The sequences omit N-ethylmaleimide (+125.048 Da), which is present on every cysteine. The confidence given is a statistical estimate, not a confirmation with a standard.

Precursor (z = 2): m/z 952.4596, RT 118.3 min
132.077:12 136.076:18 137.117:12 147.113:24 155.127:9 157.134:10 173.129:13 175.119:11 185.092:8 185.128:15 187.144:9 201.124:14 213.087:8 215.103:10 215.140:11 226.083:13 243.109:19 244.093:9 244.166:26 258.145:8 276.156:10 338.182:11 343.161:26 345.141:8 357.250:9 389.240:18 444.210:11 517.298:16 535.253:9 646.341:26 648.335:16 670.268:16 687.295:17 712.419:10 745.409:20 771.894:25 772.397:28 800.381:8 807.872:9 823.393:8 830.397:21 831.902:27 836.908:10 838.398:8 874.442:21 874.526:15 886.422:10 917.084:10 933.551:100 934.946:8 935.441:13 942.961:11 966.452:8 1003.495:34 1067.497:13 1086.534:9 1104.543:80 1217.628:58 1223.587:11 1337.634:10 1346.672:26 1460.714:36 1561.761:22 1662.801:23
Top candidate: VDQTNELTEEVEQLEK
ID confidence: very high, 99%
Runners-up: none
PTMs: none
Formula: C79H130N20O34
Error: -0.6 ppm
Intensity explained: 46%
Neutral mass: 1902.905 Da
Stretches of unproven order: V1-D2
Fragment matches:
- y1, 147.113
- internal-LT-CO, 187.144
- b2, 215.103
- internal-LT, 215.140
- internal-DQ, 244.093
- y2-H2O, 258.145
- y2, 276.156
- b3, 343.161
- internal-DQT, 345.141
- y3, 389.240
- b4, 444.210
- y4, 517.298
- y5, 646.341
- b6-NH3, 670.268
- b6, 687.295
- y6, 745.409
- b7, 800.381
- y14-NH3(2+), 836.908
- y8, 1003.495
- y9-H2O, 1086.534
- y9, 1104.543
- y10, 1217.628
- y11, 1346.672
- y12, 1460.714
- y13, 1561.761

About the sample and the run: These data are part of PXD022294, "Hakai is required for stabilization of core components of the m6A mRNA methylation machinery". Sample species: Drosophila melanogaster. Recorded for this sample: strain: S2R+; material: cells; silac mix: Hakai knockdown (heavy) vs lacZ control knockdown (light), forward. The digest was prepared with trypsin. Fragmentation: HCD; instrument: Q Exactive Plus.